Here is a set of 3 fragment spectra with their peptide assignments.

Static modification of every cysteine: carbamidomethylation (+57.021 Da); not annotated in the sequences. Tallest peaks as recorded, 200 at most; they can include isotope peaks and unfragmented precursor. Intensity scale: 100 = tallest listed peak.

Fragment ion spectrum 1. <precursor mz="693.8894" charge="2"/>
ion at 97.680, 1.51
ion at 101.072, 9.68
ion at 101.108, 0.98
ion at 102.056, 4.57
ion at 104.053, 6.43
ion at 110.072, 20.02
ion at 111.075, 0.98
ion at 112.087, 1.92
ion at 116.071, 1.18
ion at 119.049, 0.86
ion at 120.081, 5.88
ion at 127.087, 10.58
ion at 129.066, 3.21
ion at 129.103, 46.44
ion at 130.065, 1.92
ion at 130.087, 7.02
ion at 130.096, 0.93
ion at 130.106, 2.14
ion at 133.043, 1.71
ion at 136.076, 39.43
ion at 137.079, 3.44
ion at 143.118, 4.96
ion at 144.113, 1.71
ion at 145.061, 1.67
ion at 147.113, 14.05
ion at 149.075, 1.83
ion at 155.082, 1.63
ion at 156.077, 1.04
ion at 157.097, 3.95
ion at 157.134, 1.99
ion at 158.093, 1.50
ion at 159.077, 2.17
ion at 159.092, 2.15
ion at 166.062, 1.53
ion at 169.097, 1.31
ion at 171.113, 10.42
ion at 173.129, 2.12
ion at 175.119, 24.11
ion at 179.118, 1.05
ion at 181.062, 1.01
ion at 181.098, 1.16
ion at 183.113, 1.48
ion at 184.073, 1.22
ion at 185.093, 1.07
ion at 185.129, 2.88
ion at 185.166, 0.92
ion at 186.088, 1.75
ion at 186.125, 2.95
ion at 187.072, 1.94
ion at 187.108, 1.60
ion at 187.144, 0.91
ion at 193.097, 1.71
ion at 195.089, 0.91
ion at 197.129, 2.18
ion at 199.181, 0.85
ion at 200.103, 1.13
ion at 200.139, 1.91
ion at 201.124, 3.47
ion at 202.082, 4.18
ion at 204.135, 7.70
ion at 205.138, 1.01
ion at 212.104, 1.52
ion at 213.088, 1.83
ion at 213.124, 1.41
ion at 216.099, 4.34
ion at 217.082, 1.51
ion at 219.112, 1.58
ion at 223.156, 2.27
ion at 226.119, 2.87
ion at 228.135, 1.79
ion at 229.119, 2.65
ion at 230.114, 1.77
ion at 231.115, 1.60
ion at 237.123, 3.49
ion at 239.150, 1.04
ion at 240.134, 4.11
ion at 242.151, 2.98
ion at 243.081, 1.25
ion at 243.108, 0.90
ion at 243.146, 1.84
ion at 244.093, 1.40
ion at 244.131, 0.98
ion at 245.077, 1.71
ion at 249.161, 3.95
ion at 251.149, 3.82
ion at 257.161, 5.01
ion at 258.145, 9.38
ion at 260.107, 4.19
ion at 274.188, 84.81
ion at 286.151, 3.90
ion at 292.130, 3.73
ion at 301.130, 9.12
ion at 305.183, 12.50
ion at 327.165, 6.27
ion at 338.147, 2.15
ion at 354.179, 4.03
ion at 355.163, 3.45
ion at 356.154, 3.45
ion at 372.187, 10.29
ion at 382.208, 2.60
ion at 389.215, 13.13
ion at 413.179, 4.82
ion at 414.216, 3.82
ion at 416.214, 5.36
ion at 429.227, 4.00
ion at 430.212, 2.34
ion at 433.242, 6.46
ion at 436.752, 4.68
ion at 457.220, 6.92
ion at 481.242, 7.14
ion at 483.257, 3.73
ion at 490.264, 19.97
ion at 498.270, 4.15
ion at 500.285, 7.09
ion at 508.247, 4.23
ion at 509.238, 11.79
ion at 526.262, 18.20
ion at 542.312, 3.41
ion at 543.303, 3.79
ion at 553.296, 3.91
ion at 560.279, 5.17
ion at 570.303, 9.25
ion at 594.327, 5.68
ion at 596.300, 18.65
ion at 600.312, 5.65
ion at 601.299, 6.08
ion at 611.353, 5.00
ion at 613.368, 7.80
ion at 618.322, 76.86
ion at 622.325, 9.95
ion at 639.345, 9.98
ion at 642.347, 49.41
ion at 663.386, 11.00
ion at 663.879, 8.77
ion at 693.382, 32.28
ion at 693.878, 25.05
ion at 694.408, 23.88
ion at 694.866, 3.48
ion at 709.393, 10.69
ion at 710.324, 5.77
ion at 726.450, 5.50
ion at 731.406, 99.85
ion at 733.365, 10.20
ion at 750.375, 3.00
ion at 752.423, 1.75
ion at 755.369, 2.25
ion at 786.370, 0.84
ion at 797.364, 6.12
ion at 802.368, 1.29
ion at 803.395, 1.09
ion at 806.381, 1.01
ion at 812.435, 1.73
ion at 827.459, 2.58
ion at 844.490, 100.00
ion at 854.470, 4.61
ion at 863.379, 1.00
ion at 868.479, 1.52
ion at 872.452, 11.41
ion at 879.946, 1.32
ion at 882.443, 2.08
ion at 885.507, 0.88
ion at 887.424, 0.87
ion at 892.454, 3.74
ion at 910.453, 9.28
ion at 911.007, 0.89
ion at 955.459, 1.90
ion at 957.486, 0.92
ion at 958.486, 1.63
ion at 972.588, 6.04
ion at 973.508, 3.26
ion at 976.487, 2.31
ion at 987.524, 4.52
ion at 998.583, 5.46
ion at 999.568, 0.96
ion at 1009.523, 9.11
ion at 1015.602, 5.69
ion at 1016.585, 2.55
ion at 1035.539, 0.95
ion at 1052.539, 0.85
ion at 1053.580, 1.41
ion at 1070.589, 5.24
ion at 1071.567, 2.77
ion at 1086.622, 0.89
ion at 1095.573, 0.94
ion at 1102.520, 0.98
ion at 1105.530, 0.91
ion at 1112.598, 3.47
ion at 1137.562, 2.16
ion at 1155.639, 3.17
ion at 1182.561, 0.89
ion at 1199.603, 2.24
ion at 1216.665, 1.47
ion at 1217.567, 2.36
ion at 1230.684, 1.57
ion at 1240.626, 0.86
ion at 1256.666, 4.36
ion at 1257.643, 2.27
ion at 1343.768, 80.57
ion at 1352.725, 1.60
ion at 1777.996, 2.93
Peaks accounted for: 101.072 Imm-Q, 112.087 Imm-R-NH3, 143.118 a2, 145.061 int. GS, 158.093 y1-NH3, 171.113 b2, 175.119 y1, 184.073 int. SN-H2O, 202.082 int. SN, 212.104 int. QT-H2O, 217.082 int. TD, 230.114 int. QT, 240.134 b3-H2O, 242.151 int. IQ, 257.161 y2-NH3, 258.145 b3, 274.188 y2, 286.151 int. NK[Carbamyl], 354.179 b4-H2O, 355.163 b4-NH3, 372.187 b4, 389.215 y3, 490.264 y4, 526.262 b5-NH3, 600.312 y5-H2O, 601.299 y5-NH3, 618.322 y5, 639.345 b6-NH3, 731.406 y6, 827.459 y7-NH3, 844.490 y7, 1095.573 b10-H2O, 1112.598 y9-NH3, 1216.665 y10, 1256.666 y11-NH3
Sequence: LGSNK[Carbamyl]LIQTDVR [90%]
Formula: C58H103N19O20 | Monoisotopic mass: 1385.7627 Da | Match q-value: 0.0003

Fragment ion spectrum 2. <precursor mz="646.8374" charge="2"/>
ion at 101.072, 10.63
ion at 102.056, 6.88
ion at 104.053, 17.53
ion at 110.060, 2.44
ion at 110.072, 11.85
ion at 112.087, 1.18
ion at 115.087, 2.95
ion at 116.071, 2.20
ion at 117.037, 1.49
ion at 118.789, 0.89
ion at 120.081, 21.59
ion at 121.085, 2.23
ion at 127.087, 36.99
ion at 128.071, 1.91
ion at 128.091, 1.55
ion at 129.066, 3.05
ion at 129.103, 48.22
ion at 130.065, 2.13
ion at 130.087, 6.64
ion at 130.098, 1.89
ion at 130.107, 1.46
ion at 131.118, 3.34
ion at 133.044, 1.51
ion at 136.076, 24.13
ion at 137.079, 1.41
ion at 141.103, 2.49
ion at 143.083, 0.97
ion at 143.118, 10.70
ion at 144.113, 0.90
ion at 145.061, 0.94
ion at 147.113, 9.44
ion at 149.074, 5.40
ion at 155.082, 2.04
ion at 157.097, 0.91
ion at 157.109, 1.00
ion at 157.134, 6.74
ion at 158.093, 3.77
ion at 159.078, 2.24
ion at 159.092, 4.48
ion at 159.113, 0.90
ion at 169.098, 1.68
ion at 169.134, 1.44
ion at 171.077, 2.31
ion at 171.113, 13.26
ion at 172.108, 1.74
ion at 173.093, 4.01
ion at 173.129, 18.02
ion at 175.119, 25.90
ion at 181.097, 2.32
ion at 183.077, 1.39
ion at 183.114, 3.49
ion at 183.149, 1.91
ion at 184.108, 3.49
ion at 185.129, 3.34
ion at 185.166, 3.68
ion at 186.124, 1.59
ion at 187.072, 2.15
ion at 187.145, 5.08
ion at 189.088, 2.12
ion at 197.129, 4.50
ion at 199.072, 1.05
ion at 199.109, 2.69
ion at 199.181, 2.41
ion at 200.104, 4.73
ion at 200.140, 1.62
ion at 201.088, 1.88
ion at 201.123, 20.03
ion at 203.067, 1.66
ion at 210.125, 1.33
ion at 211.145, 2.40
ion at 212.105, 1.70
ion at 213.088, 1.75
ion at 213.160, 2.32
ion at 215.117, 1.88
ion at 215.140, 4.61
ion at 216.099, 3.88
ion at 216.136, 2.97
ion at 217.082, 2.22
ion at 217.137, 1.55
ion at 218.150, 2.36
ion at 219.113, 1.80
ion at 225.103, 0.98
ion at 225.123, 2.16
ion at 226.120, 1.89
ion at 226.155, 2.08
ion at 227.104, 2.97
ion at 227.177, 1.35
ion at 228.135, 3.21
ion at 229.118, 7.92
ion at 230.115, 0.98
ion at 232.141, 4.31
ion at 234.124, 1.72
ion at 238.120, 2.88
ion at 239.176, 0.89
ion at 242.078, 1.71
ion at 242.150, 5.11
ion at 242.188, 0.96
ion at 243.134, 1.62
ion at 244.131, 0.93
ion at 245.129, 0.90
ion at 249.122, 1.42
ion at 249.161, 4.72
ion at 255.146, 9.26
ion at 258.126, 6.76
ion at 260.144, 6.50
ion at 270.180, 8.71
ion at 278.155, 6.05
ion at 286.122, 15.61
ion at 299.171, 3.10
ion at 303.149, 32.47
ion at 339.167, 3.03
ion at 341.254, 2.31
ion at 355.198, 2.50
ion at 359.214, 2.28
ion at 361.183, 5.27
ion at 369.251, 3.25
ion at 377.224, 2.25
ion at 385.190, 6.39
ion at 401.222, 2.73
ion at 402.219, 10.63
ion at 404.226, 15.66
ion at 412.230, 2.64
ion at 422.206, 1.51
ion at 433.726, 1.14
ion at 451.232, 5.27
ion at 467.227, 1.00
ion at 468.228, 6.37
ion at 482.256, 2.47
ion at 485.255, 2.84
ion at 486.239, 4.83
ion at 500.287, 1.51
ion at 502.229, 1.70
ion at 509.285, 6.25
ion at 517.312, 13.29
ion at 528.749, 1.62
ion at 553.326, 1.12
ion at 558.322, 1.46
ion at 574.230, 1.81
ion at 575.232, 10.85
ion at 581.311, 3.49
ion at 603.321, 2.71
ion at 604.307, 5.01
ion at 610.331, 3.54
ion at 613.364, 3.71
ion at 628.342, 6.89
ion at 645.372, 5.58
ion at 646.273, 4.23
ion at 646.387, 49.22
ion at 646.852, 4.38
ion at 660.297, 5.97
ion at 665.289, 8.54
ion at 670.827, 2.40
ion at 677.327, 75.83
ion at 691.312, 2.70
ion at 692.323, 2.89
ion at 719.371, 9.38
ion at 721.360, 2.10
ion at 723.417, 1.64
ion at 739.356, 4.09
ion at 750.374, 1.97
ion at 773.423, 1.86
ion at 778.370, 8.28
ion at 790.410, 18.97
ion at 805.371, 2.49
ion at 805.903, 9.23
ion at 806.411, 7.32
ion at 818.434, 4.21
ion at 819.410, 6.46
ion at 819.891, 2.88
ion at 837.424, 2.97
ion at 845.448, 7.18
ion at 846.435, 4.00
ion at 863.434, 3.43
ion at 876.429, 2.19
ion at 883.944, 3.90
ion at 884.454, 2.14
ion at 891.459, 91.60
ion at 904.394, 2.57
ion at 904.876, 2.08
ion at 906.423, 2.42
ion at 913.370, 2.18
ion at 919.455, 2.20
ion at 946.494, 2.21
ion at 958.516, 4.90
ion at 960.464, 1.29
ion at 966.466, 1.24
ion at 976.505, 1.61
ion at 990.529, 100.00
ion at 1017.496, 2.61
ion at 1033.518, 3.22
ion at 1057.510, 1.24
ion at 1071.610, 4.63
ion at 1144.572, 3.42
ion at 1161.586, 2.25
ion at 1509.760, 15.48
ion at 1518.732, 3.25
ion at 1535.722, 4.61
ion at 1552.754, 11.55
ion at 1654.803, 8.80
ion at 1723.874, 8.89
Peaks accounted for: 102.056 Imm-E, 104.053 Imm-M, 112.087 Imm-R-NH3, 120.081 Imm-F, 121.085 Imm-F isotope, 157.109 y1-H2O, 158.093 y1-NH3, 173.129 int. VT-CO, 175.119 y1, 183.114 int. VT-H2O, 183.149 int. LP-CO, 187.145 int. TL-CO, 197.129 int. TL-H2O, 199.109 int. PE-CO, 201.123 int. VT, 211.145 int. LP, 215.140 int. TL, 227.104 int. PE, 286.122 b2-NH3, 303.149 b2, 339.167 y5^2+, 385.190 b3-NH3, 402.219 b3, 451.232 y3, 485.255 b4-H2O, 486.239 b4-NH3, 660.297 y5-NH3, 677.327 y5, 790.410 y6, 891.459 y7, 990.529 y8
Sequence: MK[Carbamyl]VTLPEFER [90%]
Formula: C57H93N15O17S | Monoisotopic mass: 1291.6595 Da | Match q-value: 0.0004

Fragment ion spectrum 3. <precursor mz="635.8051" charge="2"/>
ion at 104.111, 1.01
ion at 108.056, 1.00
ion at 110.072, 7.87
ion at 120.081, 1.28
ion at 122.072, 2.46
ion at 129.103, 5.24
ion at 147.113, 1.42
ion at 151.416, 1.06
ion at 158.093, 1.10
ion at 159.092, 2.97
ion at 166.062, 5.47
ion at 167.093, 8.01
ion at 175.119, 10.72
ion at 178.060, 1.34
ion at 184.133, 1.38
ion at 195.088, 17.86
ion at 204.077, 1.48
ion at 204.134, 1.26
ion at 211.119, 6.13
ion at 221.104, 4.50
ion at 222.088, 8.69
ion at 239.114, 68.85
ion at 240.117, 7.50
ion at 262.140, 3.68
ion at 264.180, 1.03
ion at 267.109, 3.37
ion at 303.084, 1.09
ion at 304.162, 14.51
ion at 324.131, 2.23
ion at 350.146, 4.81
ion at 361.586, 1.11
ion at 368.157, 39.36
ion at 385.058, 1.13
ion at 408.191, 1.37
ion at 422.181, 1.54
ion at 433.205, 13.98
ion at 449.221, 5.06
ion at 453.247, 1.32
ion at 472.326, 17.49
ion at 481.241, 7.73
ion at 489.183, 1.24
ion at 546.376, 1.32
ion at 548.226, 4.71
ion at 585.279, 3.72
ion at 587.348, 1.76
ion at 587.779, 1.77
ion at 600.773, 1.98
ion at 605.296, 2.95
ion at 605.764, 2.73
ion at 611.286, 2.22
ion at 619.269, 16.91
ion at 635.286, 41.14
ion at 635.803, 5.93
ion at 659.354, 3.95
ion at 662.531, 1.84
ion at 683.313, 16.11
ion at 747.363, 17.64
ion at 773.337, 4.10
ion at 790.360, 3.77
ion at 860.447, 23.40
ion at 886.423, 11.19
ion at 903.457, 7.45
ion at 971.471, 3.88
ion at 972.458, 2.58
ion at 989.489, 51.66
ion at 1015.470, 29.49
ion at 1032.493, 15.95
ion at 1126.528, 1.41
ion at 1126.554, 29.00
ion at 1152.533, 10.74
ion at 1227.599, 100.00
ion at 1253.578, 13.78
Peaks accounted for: 110.072 Imm-H, 158.093 y1-NH3, 175.119 y1, 211.119 a2, 221.104 b2-H2O, 239.114 b2, 240.117 b2 isotope, 267.109 int. HE, 304.162 y2, 350.146 b3-H2O, 368.157 b3, 433.205 y3, 453.247 a4, 481.241 b4, 548.226 y4, 585.279 y9^2+, 619.269 y5, 635.803 precursor^2+, 773.337 y6-NH3, 886.423 y7-NH3, 903.457 y7, 1015.470 y8-NH3, 1032.493 y8, 1152.533 y9-NH3
Sequence: THELK[Carbamyl]ADEER [90%]
Formula: C51H83N17O21 | Monoisotopic mass: 1269.5949 Da | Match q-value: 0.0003

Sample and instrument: organism=Enterobacter cloacae. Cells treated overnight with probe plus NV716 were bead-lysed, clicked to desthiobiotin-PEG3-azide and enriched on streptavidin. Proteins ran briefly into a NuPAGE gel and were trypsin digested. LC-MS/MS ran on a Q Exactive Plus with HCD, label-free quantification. Peptides were generated by digestion with trypsin. The peptides were measured on Q Exactive Plus. Fragment m/z values are singly charged equivalents where a charge could be assigned, and as recorded otherwise.